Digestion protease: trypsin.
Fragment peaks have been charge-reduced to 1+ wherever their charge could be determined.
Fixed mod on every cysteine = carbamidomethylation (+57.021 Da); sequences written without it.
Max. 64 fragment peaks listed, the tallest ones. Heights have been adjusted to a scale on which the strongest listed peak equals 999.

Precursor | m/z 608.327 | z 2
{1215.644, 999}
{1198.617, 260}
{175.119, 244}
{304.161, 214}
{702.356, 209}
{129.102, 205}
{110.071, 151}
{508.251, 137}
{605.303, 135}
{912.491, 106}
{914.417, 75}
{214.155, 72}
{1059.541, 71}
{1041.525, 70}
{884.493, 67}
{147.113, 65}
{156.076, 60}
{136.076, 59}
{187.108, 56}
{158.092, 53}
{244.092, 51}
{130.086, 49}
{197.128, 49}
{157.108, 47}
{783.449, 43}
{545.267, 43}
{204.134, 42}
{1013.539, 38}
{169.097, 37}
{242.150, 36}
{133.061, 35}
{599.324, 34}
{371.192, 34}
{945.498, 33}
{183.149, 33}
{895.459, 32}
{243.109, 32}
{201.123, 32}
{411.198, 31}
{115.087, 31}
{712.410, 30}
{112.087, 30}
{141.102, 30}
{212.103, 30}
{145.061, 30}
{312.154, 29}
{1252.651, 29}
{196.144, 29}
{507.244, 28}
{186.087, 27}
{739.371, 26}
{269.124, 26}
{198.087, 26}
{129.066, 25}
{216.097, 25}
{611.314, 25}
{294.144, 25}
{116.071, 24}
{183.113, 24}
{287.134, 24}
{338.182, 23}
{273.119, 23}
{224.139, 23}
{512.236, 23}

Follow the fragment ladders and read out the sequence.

In neutral form, the 2+ precursor at m/z 608.327 has a mass of 1214.639 Da.

y ladder, starting at 19.018 for water plus a proton, read from the C-terminus:
y1 175.119: +156.101 = R
y2 304.161: +129.042 = E
y? 945.498: +641.337 = an unread stretch
y? 1059.541: +114.043 = N
Delta (MH+ - last y): 156.11 = R

b ladder, read from the N-terminal end, beginning with a proton (1.007):
b? 599.324: +598.317 = an unread stretch
b? 712.410: +113.086 = L/I
b? 783.449: +71.039 = A
b? 912.491: +129.042 = E
b? 1041.525: +129.034 = E
Difference between MH+ less water and the last b ion: 156.11 = R

The complement of y 945.498 lies 328.17 from b 599.324: an unread stretch

Reading, N- to C-terminus: RN[328.17 Da]LAEER (unresolved stretches are given as masses). Leu and Ile weigh the same, so both are written L.

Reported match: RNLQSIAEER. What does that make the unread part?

328.17 = LQS (calculated 328.175)
Its calculated mass is 1214.637 Da, and the precursor gives 1214.639.

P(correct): 0.99
Ions assigned:
175.119	y1 +R
304.161	y2 +E
945.498	y8
1059.541	y9 +N
599.324	b5
712.410	b6 +I
783.449	b7 +A
912.491	b8 +E
1041.525	b9 +E
157.108	y1-18
158.092	y1-17
287.134	y2-17
895.459	b8-17
884.493	a8
1013.539	a9
1215.644	precursor
112.087	immonium R-17